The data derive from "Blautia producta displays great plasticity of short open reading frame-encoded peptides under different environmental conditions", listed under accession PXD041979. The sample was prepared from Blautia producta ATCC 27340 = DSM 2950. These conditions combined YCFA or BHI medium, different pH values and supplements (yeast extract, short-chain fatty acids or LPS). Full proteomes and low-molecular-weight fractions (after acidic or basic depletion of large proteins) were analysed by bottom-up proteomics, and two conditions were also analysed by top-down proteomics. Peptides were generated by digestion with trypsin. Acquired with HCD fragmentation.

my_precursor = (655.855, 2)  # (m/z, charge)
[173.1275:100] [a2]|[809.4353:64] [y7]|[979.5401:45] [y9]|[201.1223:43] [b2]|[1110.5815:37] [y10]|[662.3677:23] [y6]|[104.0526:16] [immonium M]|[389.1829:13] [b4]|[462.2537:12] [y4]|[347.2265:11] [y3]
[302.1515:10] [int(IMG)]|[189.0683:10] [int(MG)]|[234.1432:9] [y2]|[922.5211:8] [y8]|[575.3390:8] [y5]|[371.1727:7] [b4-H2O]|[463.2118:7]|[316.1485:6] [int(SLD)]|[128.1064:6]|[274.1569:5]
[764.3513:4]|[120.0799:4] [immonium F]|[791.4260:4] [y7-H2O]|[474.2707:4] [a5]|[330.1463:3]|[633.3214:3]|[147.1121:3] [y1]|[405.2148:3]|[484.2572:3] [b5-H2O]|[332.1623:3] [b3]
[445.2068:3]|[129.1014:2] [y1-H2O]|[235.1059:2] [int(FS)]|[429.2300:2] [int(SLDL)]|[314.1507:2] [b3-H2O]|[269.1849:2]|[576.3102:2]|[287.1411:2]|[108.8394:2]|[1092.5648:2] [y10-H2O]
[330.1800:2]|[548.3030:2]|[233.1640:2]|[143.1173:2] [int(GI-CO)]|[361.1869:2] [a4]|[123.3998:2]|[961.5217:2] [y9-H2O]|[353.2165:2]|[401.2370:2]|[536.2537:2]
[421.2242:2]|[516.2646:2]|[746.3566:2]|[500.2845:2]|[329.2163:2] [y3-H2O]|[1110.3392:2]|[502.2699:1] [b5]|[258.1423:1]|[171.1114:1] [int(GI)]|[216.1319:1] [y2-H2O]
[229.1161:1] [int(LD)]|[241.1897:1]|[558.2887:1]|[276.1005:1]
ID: SIMGIFSLDLSK
Probability: 99%
Other possibilities: -
Chemical formula: C59H99N13O18S
Explained intensity: 87%
Protein: HPr family phosphocarrier protein (GXM18_20570, A0ABX6JC16)
Position in protein: 41-52
Observed mass: 1309.695 Da